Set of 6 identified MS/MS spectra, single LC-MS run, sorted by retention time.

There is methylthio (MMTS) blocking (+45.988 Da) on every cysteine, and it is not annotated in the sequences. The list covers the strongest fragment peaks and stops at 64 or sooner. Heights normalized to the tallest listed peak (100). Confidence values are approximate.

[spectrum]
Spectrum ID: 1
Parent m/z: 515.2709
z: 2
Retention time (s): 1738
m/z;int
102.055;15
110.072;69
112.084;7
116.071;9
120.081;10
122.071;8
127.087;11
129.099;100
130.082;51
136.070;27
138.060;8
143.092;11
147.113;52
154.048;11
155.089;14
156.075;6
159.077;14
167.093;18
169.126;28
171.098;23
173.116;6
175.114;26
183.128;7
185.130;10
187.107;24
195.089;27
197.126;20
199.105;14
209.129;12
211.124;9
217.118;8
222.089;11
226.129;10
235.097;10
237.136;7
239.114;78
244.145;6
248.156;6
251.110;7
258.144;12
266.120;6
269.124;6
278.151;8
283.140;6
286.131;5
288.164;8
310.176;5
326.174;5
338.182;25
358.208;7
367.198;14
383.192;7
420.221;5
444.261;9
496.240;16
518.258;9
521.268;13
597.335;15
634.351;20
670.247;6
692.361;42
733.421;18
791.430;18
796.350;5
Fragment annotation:
147.11  y1 +K
310.18  y2 +Y
367.20  y3 +G
496.24  y4 +E
692.36  y6 +PV
791.43  y7 +V
239.11  b2 +TH
338.18  b3 +V
326.17  int. PVE
383.19  int. PVEG
102.06  E immonium
110.07  H immonium
Top candidate: THVPVEGYK
Assignment confidence: 99%
Chemical formula: C47H72N12O14
Explained intensity: 32%
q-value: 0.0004

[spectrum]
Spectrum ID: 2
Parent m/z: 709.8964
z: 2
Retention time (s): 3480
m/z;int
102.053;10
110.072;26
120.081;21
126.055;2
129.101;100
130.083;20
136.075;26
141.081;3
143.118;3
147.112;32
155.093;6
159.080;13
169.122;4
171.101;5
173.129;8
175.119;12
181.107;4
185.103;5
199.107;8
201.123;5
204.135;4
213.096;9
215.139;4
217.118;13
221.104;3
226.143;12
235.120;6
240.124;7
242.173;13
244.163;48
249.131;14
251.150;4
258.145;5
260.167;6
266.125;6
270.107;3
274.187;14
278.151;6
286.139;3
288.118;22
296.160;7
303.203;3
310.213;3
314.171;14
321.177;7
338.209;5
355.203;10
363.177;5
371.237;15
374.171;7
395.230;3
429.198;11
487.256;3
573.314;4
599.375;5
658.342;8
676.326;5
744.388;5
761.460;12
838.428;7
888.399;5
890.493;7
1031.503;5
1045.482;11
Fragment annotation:
147.11  y1 +K
761.46  y6
890.49  y7 +E
288.12  b3 +TGE
658.34  b6 +LKE
1031.50  b9 +PFE
129.10  y1-H2O
270.11  b3-H2O
102.05  E immonium
120.08  F immonium
Top candidate: TGELKEPFELKK
Assignment confidence: 90%
Chemical formula: C65H107N15O20
Explained intensity: 32%
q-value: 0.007

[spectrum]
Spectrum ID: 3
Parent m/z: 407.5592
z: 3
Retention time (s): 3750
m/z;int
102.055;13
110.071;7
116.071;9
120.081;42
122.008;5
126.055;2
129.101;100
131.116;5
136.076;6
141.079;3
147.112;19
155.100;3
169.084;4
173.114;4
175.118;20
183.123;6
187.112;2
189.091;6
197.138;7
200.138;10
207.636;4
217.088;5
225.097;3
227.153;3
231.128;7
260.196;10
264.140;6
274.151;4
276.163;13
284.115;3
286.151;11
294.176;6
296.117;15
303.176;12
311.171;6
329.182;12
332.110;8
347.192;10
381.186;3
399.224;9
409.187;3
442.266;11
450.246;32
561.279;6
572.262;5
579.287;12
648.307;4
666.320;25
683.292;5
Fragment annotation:
175.12  y1 +R
303.18  y2 +Q
450.25  y3 +F
579.29  y4 +E
666.32  y5 +S
200.14  b2 +AK
329.18  b3 +E
442.27  b4 +I
286.15  y2-NH3
561.28  y4-H2O
648.31  y5-H2O
311.17  b3-H2O
102.06  E immonium
120.08  F immonium
Top candidate: AKEILSEFQR
Assignment confidence: 99%
Chemical formula: C54H89N15O17
Explained intensity: 41%
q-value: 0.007

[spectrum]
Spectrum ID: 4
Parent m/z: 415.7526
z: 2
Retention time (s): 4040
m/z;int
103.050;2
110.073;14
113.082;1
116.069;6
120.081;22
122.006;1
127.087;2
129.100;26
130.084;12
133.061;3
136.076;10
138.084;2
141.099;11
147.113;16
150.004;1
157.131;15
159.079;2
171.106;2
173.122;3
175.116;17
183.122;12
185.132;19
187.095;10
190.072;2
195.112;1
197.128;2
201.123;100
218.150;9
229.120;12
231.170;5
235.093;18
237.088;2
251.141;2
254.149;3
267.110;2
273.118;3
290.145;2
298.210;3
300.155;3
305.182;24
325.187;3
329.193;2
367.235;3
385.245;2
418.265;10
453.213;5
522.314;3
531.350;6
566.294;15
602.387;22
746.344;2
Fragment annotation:
147.11  y1 +K
218.15  y2 +A
305.18  y3 +S
418.27  y4 +I
531.35  y5 +L
602.39  y6 +A
229.12  b2 +DI
300.16  b3 +A
130.08  y1-NH3
201.12  a2
298.21  int. IAL
385.25  int. ALIS
Top candidate: DIALISAK
Assignment confidence: 99%
Chemical formula: C37H67N9O12
Explained intensity: 46%
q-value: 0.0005

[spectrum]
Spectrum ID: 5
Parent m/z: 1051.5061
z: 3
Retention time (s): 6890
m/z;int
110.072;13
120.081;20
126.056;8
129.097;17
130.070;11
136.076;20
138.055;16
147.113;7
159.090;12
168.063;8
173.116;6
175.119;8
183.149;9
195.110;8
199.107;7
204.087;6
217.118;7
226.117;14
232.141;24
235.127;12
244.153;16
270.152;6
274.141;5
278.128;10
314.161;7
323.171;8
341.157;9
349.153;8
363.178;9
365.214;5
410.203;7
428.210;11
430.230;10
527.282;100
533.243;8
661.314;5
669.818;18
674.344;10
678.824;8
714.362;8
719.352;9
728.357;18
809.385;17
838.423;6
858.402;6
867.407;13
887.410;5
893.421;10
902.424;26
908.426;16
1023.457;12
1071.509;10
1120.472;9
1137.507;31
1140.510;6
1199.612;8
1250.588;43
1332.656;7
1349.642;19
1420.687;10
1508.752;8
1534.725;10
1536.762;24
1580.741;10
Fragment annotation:
175.12  y1 +R
232.14  y2 +G
533.24  y4 +WD
1023.46  y8
1137.51  y9 +N
1250.59  y10 +L
1349.64  y11 +V
1420.69  y12 +A
1534.73  y13 +N
1071.51  b9
678.82  b12++ +SPT
728.36  b13++ +V
902.42  b16++ +YNA
1120.47  y9-NH3
341.16  b3-H2O
669.82  b12-H2O++
719.35  b13-H2O++
858.40  b15-NH3++
893.42  b16-H2O++
199.11  int. PT
110.07  H immonium
120.08  F immonium
136.08  Y immonium
159.09  W immonium
Top candidate: WTANPHHLNSPTVYNAVLNNTQFWDGR
Assignment confidence: 90%
Chemical formula: C142H202N42O41
Explained intensity: 43%
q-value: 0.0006

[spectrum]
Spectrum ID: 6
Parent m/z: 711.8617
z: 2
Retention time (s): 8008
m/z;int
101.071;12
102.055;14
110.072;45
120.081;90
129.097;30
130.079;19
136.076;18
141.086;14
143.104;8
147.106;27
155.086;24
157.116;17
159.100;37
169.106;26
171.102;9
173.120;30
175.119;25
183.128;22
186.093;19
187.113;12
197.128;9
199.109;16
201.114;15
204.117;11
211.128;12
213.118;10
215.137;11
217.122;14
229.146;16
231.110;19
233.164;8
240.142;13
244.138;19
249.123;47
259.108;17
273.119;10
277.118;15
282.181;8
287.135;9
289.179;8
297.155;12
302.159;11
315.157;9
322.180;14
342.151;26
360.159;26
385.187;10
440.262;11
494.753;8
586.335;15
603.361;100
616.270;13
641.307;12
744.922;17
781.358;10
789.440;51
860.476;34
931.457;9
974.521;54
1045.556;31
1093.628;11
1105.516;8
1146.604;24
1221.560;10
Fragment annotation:
175.12  y1 +R
603.36  y5
789.44  y6 +W
860.48  y7 +A
974.52  y8 +N
1045.56  y9 +A
1146.60  y10 +T
277.12  b2 +EF
586.34  y5-NH3
259.11  b2-H2O
360.16  b3-H2O
616.27  b6-H2O
102.06  a1
249.12  a2
282.18  int. PAI
287.14  int. TAN
120.08  F immonium
Top candidate: EFTANAWPAIFR
Assignment confidence: 99%
Chemical formula: C68H95N17O17
Explained intensity: 44%
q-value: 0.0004

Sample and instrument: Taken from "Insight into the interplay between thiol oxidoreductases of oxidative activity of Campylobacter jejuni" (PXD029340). Material from Campylobacter jejuni subsp. jejuni 81116 was analysed. Recorded for this sample: strain: 81116; genome: CP000814; material: cells; extract: periplasmic proteins (osmotic shock, TCA precipitation); medium: BHI with 5% fetal bovine serum; time: 16-18 h; setting: microaerobic, 37 °C. Enzyme: trypsin. The measurements were made on Q Exactive.